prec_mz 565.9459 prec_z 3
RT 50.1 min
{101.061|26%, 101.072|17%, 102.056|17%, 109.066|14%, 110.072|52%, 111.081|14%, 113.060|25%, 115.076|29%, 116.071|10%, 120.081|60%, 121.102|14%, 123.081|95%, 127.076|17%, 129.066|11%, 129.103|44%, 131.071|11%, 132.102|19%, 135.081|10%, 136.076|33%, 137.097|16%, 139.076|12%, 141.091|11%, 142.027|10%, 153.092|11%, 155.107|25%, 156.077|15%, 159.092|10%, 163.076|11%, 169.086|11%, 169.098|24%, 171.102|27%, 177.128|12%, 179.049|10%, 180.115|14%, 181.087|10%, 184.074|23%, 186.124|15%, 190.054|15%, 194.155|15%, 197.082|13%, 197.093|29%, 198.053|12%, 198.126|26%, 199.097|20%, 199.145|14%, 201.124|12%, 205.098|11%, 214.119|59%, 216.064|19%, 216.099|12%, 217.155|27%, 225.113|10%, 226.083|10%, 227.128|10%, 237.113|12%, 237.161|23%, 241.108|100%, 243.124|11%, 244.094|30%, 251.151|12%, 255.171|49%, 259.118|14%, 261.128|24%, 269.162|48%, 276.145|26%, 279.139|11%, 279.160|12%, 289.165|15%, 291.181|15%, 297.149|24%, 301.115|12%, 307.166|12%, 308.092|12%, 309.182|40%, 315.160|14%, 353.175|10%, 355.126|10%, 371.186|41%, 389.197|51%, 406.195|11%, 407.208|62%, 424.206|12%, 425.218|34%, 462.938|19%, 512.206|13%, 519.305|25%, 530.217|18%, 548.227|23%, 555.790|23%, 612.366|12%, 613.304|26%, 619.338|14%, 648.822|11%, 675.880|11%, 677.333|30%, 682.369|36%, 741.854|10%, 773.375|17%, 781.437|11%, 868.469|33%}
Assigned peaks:
| m/z | ion |
|---|---|
| 132.102 | y1 |
| 269.162 | y2 |
| 519.305 | y4 |
| 682.369 | y5 |
| 781.437 | y6 |
| 868.469 | y7 |
| 555.790 | y10(2+) |
| 613.304 | y11(2+) |
| 648.822 | y12(2+) |
| 677.333 | y13(2+) |
| 741.854 | y14(2+) |
| 214.119 | b2 |
| 251.151 | y2-H2O |
| 197.093 | b2-NH3 |
| 186.124 | a2 |
| 244.094 | int GAD |
| 301.115 | int NEG |
| 101.072 | immonium Q |
| 102.056 | immonium E |
| 110.072 | immonium H |
| 136.076 | immonium Y |
Rank 1: VNEGADGGQSVYHIHL (99%)
Monoisotopic mass: 1694.8012 Da
Error: +8.6 ppm
Source protein: Adenosine 5'-monophosphoramidase HINT1 (Hint1, P70349)
Taxon: Mus musculus
Order not shown by the fragments: V1-N2, G7-Q9, H13-I14

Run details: The sample originates from Mus musculus. Experimental condition: material: brain; strain: C57BL/KS; genotype: Lepr db/+; health: lean control; time: age 15 weeks. No protease was added before measurement. The fragmentation method was HCD.